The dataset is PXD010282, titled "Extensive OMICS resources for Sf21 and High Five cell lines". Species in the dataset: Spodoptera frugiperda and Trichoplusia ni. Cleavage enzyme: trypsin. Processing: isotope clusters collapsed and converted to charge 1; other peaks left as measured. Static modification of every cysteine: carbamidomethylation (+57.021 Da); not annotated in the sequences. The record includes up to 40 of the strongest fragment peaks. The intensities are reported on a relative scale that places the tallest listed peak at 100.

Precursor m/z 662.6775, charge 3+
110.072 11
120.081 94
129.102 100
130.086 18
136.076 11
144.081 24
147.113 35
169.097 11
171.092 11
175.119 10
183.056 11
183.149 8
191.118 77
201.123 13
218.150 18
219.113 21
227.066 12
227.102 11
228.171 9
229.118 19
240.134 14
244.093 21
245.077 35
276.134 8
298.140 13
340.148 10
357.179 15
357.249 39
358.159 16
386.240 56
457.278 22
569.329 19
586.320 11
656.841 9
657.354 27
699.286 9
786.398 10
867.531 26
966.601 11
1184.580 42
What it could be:
1. AFQDLVKPEATEAEAPAAK, almost certain
Monoisotopic mass: 1985.0106 Da; Mass error: +0.1 ppm; Cleavages seen: 10 of 18; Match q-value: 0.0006; Neutral mass: 1985.011 Da; Residues whose order the peaks leave open: A1-F2, Q3-V6, P8-T11, P16-A17
Fragment ions:
mz,ion
120.081,Imm-F
129.102,y_1-18
130.086,y_1-17
147.113,y_1
169.097,internal AP
191.118,a_2
201.123,y_2-17
218.150,y_2
219.113,b_2
227.102,internal PE
228.171,internal VK
229.118,internal DL
240.134,internal APA
244.093,internal QD
276.134,internal FQ
298.140,internal PEA
357.179,internal QDL
386.240,y_4
457.278,y_5
586.320,y_6
656.841,y_13^2
657.354,y_7
786.398,y_8
1184.580,y_12